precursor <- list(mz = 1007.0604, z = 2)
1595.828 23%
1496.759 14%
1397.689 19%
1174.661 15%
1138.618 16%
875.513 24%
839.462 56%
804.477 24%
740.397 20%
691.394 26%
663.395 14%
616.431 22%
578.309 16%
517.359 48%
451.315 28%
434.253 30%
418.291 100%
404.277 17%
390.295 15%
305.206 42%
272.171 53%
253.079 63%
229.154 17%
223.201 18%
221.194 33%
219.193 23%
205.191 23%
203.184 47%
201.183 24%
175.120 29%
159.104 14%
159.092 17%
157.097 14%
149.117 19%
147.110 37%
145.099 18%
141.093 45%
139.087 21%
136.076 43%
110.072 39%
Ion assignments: 175.120 -> y1, 272.171 -> y2, 616.431 -> b3, 740.397 -> y6, 839.462 -> y7, 875.513 -> b6, 1138.618 -> y10, 1174.661 -> b9, 1397.689 -> y13, 1496.759 -> y14, 1595.828 -> y15
Match: (itraq8)-IVVGSDALDVPLEEPR
Assignment confidence: firm, 99%
Molecular formula: C82[13C]7H149N22[15N]O29
Explained intensity: 25%
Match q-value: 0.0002
Order not shown by the fragments: G4-D6, A7-D9, P11-E14

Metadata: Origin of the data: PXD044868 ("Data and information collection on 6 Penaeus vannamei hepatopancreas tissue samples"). Source organism: Penaeus vannamei. Sample details: material: hepatopancreas; treatment: white spot syndrome virus infection; time: 12 h post infection. Enzyme used for proteolysis: trypsin. Instrument: Q Exactive HF.